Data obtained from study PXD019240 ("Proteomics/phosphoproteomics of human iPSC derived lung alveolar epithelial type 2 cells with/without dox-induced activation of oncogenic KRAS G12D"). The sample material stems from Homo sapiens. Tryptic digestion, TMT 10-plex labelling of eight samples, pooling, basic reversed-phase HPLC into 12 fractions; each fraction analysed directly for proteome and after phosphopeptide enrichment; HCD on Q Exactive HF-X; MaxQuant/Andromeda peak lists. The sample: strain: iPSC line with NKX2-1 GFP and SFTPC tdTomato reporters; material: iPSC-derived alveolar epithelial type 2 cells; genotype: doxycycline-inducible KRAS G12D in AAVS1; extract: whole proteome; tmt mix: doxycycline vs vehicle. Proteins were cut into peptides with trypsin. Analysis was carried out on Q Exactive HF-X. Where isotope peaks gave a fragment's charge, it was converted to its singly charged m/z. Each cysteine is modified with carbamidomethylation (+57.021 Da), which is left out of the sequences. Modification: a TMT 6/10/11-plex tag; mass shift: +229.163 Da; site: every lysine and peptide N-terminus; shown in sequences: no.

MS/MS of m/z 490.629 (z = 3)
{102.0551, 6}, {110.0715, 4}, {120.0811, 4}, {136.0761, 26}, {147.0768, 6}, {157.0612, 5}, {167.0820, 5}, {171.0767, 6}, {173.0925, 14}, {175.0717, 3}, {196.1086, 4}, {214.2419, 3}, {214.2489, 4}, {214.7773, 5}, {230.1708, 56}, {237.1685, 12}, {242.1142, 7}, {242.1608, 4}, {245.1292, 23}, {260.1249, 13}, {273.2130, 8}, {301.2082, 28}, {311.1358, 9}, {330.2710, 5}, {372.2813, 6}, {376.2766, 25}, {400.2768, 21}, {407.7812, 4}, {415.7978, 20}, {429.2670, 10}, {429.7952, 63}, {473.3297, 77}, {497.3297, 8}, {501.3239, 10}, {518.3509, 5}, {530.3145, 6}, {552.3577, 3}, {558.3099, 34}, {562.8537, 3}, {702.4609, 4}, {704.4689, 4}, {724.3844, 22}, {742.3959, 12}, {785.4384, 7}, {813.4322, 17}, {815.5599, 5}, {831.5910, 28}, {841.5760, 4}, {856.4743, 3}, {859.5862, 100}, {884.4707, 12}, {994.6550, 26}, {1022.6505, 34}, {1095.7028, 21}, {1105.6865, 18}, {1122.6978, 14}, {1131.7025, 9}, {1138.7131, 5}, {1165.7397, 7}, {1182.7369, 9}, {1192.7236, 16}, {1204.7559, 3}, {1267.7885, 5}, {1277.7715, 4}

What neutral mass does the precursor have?
Mass (neutral) 1468.865 Da, computed as (m/z − 1.00728) × 3.

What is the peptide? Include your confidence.
AQEPSAAIPK (prob. 99%)

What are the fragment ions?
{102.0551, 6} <imm(E)>, {110.0715, 4} <unassigned>, {120.0811, 4} <unassigned>, {136.0761, 26} <unassigned>, {147.0768, 6} <unassigned>, {157.0612, 5} <unassigned>, {167.0820, 5} <unassigned>, {171.0767, 6} <unassigned>, {173.0925, 14} <unassigned>, {175.0717, 3} <unassigned>, {196.1086, 4} <unassigned>, {214.2419, 3} <unassigned>, {214.2489, 4} <unassigned>, {214.7773, 5} <unassigned>, {230.1708, 56} <intact tag>, {237.1685, 12} <y2++>, {242.1142, 7} <unassigned>, {242.1608, 4} <unassigned>, {245.1292, 23} <unassigned>, {260.1249, 13} <unassigned>, {273.2130, 8} <a1+>, {301.2082, 28} <b1+>, {311.1358, 9} <unassigned>, {330.2710, 5} <unassigned>, {372.2813, 6} <unassigned>, {376.2766, 25} <y1+>, {400.2768, 21} <unassigned>, {407.7812, 4} <unassigned>, {415.7978, 20} <unassigned>, {429.2670, 10} <b2+>, {429.7952, 63} <unassigned>, {473.3297, 77} <y2+>, {497.3297, 8} <unassigned>, {501.3239, 10} <unassigned>, {518.3509, 5} <unassigned>, {530.3145, 6} <a3+>, {552.3577, 3} <unassigned>, {558.3099, 34} <b3+>, {562.8537, 3} <unassigned>, {702.4609, 4} <unassigned>, {704.4689, 4} <unassigned>, {724.3844, 22} <b5-H2O+>, {742.3959, 12} <b5+>, {785.4384, 7} <a6+>, {813.4322, 17} <b6+>, {815.5599, 5} <unassigned>, {831.5910, 28} <unassigned>, {841.5760, 4} <unassigned>, {856.4743, 3} <a7+>, {859.5862, 100} <unassigned>, {884.4707, 12} <b7+>, {994.6550, 26} <unassigned>, {1022.6505, 34} <unassigned>, {1095.7028, 21} <unassigned>, {1105.6865, 18} <unassigned>, {1122.6978, 14} <unassigned>, {1131.7025, 9} <unassigned>, {1138.7131, 5} <unassigned>, {1165.7397, 7} <unassigned>, {1182.7369, 9} <unassigned>, {1192.7236, 16} <unassigned>, {1204.7559, 3} <unassigned>, {1267.7885, 5} <unassigned>, {1277.7715, 4} <unassigned>

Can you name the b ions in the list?
b1, b2, b3, b5, b6 and b7.

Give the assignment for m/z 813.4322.
The ion at m/z 813.4322 is b6+, corresponding to the first 6 residues (AQEPSA), charge 1+.